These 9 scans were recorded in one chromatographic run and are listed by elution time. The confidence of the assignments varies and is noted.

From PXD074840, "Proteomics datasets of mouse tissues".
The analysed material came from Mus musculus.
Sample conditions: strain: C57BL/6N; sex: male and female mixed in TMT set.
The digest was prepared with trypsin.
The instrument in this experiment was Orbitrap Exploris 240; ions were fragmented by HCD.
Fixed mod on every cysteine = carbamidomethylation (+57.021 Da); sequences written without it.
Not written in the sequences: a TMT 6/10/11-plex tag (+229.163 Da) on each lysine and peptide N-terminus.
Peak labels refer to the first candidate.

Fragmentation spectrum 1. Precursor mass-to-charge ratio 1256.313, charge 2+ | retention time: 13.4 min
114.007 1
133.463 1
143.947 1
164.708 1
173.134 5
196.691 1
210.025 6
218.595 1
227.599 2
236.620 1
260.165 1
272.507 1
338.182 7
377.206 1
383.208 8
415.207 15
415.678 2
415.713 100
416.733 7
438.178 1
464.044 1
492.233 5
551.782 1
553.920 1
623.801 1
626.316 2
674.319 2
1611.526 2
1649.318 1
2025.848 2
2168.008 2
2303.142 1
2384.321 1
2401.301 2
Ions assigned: nothing assigned
Assignment: unknown

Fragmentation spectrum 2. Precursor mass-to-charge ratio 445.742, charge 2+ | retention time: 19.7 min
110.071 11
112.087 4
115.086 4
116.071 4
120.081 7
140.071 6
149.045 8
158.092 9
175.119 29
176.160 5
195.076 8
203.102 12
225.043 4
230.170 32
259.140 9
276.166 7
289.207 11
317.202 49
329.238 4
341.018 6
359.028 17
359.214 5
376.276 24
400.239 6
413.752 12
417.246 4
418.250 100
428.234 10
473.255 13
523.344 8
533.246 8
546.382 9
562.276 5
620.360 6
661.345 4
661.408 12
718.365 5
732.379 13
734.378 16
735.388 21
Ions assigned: nothing assigned
Assignment: no confident match

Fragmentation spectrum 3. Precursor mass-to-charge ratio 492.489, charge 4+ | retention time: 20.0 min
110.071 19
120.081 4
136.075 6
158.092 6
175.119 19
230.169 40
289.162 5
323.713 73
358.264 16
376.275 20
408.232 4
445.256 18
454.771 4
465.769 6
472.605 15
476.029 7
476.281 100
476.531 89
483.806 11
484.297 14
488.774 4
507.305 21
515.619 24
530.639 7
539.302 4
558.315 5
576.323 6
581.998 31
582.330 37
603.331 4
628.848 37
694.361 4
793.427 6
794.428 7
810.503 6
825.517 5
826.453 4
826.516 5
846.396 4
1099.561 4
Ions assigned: nothing assigned
Assignment: unassigned

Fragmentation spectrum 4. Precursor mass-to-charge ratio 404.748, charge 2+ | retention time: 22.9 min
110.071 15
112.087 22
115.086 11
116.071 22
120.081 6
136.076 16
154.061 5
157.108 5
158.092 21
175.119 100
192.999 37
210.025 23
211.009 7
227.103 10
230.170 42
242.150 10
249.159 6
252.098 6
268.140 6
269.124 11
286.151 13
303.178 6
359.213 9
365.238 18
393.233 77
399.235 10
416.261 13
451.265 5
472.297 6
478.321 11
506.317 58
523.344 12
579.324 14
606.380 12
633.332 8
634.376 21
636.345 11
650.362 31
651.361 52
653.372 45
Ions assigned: nothing assigned
Assignment: none found

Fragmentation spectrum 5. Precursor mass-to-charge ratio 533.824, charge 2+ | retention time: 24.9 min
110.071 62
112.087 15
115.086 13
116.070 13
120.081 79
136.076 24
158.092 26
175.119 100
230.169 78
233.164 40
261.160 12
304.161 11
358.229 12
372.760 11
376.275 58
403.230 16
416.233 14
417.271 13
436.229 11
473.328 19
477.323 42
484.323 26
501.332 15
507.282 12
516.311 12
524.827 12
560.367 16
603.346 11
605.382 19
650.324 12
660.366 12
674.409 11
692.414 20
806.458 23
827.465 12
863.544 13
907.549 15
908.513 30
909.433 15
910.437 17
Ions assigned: nothing assigned
Assignment: unknown

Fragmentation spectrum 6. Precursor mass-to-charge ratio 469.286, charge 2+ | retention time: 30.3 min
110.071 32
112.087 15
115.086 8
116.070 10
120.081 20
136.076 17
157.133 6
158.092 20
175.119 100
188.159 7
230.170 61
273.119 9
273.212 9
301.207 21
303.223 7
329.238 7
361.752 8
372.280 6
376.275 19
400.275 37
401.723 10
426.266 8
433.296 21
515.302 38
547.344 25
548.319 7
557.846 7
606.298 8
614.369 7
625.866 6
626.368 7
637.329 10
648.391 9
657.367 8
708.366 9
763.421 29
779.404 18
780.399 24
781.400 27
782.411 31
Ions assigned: nothing assigned
Assignment: unassigned

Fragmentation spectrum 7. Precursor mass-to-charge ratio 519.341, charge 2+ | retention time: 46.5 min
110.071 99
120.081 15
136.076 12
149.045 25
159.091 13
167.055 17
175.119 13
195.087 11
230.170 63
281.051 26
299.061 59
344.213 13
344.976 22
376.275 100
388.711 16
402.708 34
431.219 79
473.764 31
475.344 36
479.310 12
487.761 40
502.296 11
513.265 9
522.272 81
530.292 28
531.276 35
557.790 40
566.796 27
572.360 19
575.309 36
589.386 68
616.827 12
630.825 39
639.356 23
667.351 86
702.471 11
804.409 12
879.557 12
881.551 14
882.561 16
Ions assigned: nothing assigned
Assignment: none found

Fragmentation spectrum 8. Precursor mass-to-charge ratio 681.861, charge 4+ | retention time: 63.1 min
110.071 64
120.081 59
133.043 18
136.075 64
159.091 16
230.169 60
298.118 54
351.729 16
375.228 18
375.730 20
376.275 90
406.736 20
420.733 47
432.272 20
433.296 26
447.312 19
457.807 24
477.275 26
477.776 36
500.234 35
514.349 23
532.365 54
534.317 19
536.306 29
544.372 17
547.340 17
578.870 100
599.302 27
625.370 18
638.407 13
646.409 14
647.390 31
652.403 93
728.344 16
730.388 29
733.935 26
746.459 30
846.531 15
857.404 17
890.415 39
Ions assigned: nothing assigned
Assignment: no reliable match

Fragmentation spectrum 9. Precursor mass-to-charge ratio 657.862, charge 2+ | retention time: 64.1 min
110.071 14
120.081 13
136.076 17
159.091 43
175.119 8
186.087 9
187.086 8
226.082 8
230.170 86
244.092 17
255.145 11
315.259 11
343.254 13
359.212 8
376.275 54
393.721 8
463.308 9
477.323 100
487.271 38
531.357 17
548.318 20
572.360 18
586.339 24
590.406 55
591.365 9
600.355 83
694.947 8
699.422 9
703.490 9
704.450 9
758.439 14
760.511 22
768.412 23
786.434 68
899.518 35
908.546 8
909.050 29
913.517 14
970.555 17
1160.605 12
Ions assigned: nothing assigned
Assignment: no reliable match
Part of the spectrum fits: EQLWLANEGLITK (3+, m/z 658.39): y1 376.275, y2 477.323, b2 487.271, y3 590.406, b3 600.355, y4 703.490, y5 760.511, b4 786.434, b5 899.518, b6 970.555